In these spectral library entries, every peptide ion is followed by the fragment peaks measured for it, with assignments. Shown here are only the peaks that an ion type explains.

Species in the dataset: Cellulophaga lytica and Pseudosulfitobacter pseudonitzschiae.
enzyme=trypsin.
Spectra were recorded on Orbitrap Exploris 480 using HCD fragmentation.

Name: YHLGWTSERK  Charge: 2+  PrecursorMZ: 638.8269
110.071 | 9% "immonium H"
129.102 | 15% "y1-H2O"
130.087 | 5% "y1-NH3"
136.076 | 6% "immonium Y"
147.113 | 8% "y1"
251.149 | 6% "internal-HL"
273.134 | 19% "a2"
301.130 | 91% "b2"
414.214 | 38% "b3"
471.240 | 6% "b4"
519.291 | 5% "y4"
557.295 | 36% "y9++"
629.827 | 13% "precursor-H2O++"
630.319 | 9% "precursor-NH3++"
806.416 | 11% "y6"
863.439 | 80% "y7"
976.522 | 100% "y8"
Assignment confidence: very high, 99%

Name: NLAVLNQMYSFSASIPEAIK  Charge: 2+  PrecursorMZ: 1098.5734
147.113 | 4% "y1"
200.139 | 10% "a2"
228.134 | 37% "b2"
243.109 | 5% "internal-NQ"
271.176 | 3% "a3"
298.141 | 7% "internal-PEA"
299.171 | 57% "b3"
331.233 | 6% "y3"
356.194 | 4% "internal-LNQ"
381.215 | 3% "b4-NH3"
398.240 | 34% "b4"
411.225 | 7% "internal-IPEA"
494.298 | 3% "b5-NH3"
511.327 | 8% "b5"
557.330 | 100% "y5"
608.338 | 4% "b6-NH3"
625.365 | 4% "b6"
670.413 | 8% "y6"
736.398 | 7% "b7-NH3"
753.431 | 9% "b7"
757.447 | 12% "y7"
828.484 | 8% "y8"
867.447 | 5% "b8-NH3"
884.473 | 6% "b8"
915.514 | 17% "y9"
1030.510 | 4% "b9-NH3"
1062.583 | 14% "y10"
1149.615 | 28% "y11"
1312.677 | 31% "y12"
1443.722 | 19% "y13"
1685.822 | 14% "y15"
1798.900 | 10% "y16"
1897.976 | 3% "y17"
Assignment confidence: very high, 99%